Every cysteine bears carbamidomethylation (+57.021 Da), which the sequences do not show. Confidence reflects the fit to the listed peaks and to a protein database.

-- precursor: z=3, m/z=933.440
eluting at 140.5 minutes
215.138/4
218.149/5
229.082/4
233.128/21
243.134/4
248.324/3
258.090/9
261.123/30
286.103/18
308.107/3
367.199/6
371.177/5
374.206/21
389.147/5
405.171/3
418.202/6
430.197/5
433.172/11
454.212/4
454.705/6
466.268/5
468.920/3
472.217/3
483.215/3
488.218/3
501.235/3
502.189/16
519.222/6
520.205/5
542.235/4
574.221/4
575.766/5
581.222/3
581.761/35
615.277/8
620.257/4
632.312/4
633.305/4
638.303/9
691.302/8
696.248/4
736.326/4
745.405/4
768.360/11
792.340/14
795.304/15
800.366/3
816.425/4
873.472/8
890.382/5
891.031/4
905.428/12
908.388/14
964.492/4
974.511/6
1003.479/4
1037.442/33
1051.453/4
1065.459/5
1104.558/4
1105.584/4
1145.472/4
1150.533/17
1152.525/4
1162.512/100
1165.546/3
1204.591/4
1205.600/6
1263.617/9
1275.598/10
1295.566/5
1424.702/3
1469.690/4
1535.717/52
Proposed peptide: FCCLDVLEILPYLPCLTASDQDR (99%)
Molecular formula: C122H192N30O39S3 | Calculated monoisotopic mass: 2797.3125 Da | Explained intensity: 69% | Cleavages seen: 16 of 22 | Protein: Mitochondrial antiviral-signaling protein (Mavs, A0A9J7G5L5) | Species: Cricetulus griseus | Neutral mass: 2797.298 Da
Peak identities: 1162.512: y10; 1535.717: y13; 581.761: y10++; 1037.442: b8; 261.123: internal-PY; 233.128: internal-PY-CO; 374.206: internal-LPY; 1150.533: b9; 795.304: b6; 792.340: y7; 908.388: b7; 905.428: y8; 768.360: y13++; 1275.598: y11; 638.303: y11++; 258.090: internal-PC; 1263.617: b10; 691.302: y6; 418.202: y3; 1065.459: y9; 389.147: internal-CLD; 890.382: b7-H2O; 371.177: internal-LPC; 215.138: internal-LT; 620.257: y5; 1145.472: y10-NH3; 696.248: b5; 243.134: internal-LE; 308.107: b2; 488.218: internal-CLDV; 581.222: b4

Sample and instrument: The specimen is from Cricetulus griseus. Digestion of the proteins employed trypsin. The instrument was Orbitrap Eclipse, and the fragmentation method was HCD.